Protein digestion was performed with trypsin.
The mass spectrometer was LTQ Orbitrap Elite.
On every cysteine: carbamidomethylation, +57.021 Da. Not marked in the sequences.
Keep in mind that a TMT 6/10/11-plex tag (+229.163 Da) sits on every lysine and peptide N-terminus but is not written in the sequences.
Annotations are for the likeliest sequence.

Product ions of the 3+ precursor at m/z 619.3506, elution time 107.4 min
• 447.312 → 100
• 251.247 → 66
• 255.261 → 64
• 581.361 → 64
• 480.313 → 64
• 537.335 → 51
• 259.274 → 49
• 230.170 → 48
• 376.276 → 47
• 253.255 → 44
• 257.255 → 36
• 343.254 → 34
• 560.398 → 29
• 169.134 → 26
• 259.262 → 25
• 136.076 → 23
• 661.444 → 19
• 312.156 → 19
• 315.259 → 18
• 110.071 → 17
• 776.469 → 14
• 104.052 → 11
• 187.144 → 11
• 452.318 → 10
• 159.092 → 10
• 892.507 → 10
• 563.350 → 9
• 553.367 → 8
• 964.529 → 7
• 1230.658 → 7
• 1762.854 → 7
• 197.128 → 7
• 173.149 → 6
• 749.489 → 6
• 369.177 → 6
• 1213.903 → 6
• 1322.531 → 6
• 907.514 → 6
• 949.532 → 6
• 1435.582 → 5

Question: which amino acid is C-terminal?
Lysine, i.e. K.

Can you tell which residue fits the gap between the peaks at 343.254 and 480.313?
That is a gap of 137.059, so it matches histidine (H) (residue mass 137.059).

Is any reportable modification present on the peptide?
No, none to report.

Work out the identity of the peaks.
{"y2": 447.31, "b3": 581.36, "b2": 480.31, "cleaved tag": 230.17, "y1": 376.28, "b1": 343.25, "y3": 560.40, "int PV-CO": 169.13, "y4": 661.44, "int PVD": 312.16, "a1": 315.26, "H immonium": 110.07, "y5": 776.47, "M immonium": 104.05, "a2": 452.32, "b6": 892.51, "b3-H2O": 563.35, "a3": 553.37, "y7": 964.53, "int PV": 197.13, "int PVDG": 369.18, "y6": 907.51, "b7": 949.53}

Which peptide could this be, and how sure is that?
LHTPVDGMDTIAK (confident)

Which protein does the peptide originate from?
Amine oxidase domain-containing protein (MGAL_10B084711, A0A8B6G0H6), residues 321 to 333.

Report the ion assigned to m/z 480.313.
m/z 480.313 represents b2, namely the first 2 residues (LH), charge 1+.

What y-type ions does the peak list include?
y1, y2, y3, y4, y5, y6 and y7.